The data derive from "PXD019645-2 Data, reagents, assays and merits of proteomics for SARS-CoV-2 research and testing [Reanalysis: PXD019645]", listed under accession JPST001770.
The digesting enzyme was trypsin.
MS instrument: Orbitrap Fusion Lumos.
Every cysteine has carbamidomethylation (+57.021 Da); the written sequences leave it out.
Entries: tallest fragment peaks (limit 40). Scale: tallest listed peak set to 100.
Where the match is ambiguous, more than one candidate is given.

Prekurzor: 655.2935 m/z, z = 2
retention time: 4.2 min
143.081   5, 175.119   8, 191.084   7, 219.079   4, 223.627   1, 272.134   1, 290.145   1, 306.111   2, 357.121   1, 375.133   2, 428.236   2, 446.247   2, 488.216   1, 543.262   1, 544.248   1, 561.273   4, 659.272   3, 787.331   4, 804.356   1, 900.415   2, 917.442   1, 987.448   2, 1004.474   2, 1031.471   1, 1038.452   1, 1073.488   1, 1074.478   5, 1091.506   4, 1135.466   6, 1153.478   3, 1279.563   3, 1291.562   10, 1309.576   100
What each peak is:
| m/z | ion |
|---|---|
| 175.119 | y(1) |
| 290.145 | y(2) |
| 446.247 | y(3) |
| 561.273 | y(4) |
| 804.356 | y(6) |
| 917.442 | y(7) |
| 1004.474 | y(8) |
| 1091.506 | y(9) |
| 219.079 | b(2) |
| 306.111 | b(3) |
| 1135.466 | b(10) |
| 272.134 | y(2)-H2O |
| 428.236 | y(3)-H2O |
| 543.262 | y(4)-H2O |
| 544.248 | y(4)-NH3 |
| 659.272 | y(5)-NH3 |
| 787.331 | y(6)-NH3 |
| 900.415 | y(7)-NH3 |
| 987.448 | y(8)-NH3 |
| 1073.488 | y(9)-H2O |
| 1074.478 | y(9)-NH3 |
| 375.133 | b(4)-H2O |
| 488.216 | b(5)-H2O |
| 191.084 | a(2) |
| 1309.576 | precursor |
First choice: SMSSLQDDRDR
Posterior probability: 99%
PTMs: none
Chemical formula: C49H84N18O22S
Mass error: -0.3 ppm
Explained intensity: 87%
Cleavages seen: 8 of 10